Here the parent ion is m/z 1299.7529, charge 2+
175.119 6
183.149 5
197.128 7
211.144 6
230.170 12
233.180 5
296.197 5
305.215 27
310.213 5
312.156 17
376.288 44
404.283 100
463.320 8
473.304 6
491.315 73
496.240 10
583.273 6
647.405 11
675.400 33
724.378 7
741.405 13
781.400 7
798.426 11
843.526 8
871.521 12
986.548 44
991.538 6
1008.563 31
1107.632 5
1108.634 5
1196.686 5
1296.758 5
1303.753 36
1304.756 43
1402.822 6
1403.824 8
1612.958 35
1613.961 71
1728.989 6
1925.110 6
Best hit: (tmtpro)-VSPSPVDPIVPVVPIGPPPAGFR
Assignment confidence: 0.99
Modified residues: a TMTpro tag on the N-terminus; Theoretical neutral mass: 2597.4906 Da; Error: +0.3 ppm; Explained intensity: 85%; Bonds covered: 12 of 22; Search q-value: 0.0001; Taxon: Rattus norvegicus; Precursor neutral mass: 2597.491 Da
Matched peaks: y1+ at 175.119 | internal-PI-CO at 183.149 | internal-PV at 197.128 | internal-PI at 211.144 | internal-VPV at 296.197 | whole tag at 305.215 | internal-PIV at 310.213 | internal-PVD at 312.156 | a1+ at 376.288 | b1+ at 404.283 | a2+ at 463.320 | b2-H2O+ at 473.304 | b2+ at 491.315 | internal-PSPVD at 496.240 | a4+ at 647.405 | b4+ at 675.400 | y7-NH3+ at 724.378 | y7+ at 741.405 | y8-NH3+ at 781.400 | y8+ at 798.426 | a6+ at 843.526 | b6+ at 871.521 | b7+ at 986.548 | y10-NH3+ at 991.538 | y10+ at 1008.563 | y11+ at 1107.632 | y11+ isotope at 1108.634 | b9+ at 1196.686 | y13+ at 1303.753 | y13+ isotope at 1304.756 | y14+ at 1402.822 | y14+ isotope at 1403.824 | y16+ at 1612.958

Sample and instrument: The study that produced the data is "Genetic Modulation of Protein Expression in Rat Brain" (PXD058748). The analysed material came from Rattus norvegicus. The sample: material: whole brain. The protein sample was treated with trypsin for digestion. How were the spectra acquired? On Orbitrap Fusion, using HCD.